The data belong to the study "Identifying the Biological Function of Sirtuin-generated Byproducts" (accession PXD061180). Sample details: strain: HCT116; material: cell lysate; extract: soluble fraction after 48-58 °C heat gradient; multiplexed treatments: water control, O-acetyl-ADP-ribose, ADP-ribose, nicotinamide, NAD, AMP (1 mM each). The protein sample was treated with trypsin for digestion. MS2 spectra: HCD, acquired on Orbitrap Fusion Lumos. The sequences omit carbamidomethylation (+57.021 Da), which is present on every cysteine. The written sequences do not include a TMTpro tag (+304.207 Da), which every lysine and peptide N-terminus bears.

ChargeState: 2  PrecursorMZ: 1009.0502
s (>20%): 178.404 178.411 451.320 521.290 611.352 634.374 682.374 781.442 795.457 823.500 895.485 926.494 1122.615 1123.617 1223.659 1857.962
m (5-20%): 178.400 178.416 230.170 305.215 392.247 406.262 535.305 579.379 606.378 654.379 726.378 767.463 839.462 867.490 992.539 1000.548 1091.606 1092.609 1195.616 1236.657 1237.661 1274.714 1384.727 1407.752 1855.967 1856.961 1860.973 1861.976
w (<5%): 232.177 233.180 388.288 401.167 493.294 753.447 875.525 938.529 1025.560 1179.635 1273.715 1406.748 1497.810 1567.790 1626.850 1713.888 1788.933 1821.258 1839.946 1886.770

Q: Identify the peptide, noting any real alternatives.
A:
- SELFNPVSLDCK	very strong

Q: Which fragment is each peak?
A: 451.320 is y1+ | 611.352 is y2+ | 726.378 is y3+ | 839.462 is y4+ | 926.494 is y5+ | 1025.560 is y6+ | 1122.615 is y7+ | 1236.657 is y8+ | 392.247 is b1+ | 521.290 is b2+ | 634.374 is b3+ | 781.442 is b4+ | 895.485 is b5+ | 992.539 is b6+ | 1091.606 is b7+ | 1406.748 is b10+ | 1273.715 is b9-H2O+ | 493.294 is a2+ | 606.378 is a3+ | 753.447 is a4+ | 867.490 is a5+ | 305.215 is tag ion | 1092.609 is b7+ isotope | 1123.617 is y7+ isotope
Another precursor seems to contribute: TEFIPSTDPFQK, charge 2, m/z 1009.56; its peaks: 535.305 is b2+ | 579.379 is y2+ | 682.374 is b3+ | 795.457 is b4+ | 823.500 is y4+ | 938.529 is y5+ | 1195.616 is b8+ | 1223.659 is y8+ | 1567.790 is b11+